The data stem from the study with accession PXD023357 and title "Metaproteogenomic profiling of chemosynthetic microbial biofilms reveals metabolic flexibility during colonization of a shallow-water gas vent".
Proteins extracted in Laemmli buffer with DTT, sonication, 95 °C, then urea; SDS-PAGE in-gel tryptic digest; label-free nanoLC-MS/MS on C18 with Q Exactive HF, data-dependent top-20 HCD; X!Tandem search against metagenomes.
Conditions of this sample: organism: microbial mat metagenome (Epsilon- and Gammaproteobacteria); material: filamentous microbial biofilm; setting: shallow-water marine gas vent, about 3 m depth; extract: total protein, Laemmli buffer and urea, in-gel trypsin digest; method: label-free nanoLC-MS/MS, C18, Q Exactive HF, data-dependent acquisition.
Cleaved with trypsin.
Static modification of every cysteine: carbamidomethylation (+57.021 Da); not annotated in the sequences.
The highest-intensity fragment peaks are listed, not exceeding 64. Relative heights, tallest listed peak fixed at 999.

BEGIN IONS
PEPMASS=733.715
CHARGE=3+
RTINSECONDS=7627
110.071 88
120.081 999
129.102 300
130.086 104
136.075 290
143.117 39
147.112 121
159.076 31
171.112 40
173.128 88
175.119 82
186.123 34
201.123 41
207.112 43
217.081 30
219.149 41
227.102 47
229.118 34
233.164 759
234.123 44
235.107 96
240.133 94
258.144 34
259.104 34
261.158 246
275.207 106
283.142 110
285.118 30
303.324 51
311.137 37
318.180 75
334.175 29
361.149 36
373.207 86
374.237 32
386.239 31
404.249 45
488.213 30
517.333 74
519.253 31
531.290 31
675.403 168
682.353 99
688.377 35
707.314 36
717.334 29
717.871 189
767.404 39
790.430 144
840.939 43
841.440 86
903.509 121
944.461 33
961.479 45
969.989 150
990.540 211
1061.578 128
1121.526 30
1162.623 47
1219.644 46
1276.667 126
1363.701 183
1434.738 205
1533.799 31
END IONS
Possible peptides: {"FLGNSFVASGGTASLDSAIEKK": "firm"}
Modified residues: none
Formula: C97H155N25O33
Monoisotopic mass: 2198.1219 Da
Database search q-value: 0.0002
Measured neutral mass: 2198.123 Da
Marked peaks: 147.112 y1, 275.207 y2, 404.249 y3, 517.333 y4, 675.403 y6, 790.430 y7, 903.509 y8, 990.540 y9, 1061.578 y10, 531.290 y10++, 1162.623 y11, 1219.644 y12, 1276.667 y13, 1363.701 y14, 682.353 y14++, 1434.738 y15, 717.871 y15++, 1533.799 y16, 767.404 y16++, 840.939 y17++, 969.989 y20++, 261.158 b2, 318.180 b3, 519.253 b5, 129.102 y1-H2O, 130.086 y1-NH3, 386.239 y3-H2O, 961.479 y20-NH3++, 1121.526 b12-NH3, 233.164 a2, 143.117 int(LG-CO), 159.076 int(AS), 171.112 int(LG), 173.128 int(SL-CO), 201.123 int(SL), 207.112 int(SF-CO), 229.118 int(LD), 235.107 int(SF), 240.133 int(EK-H2O), 258.144 int(EK), 259.104 int(GNS), 334.175 int(SFV), 373.207 int(TASL), 120.081 imm(F), 841.440 y17++ isotope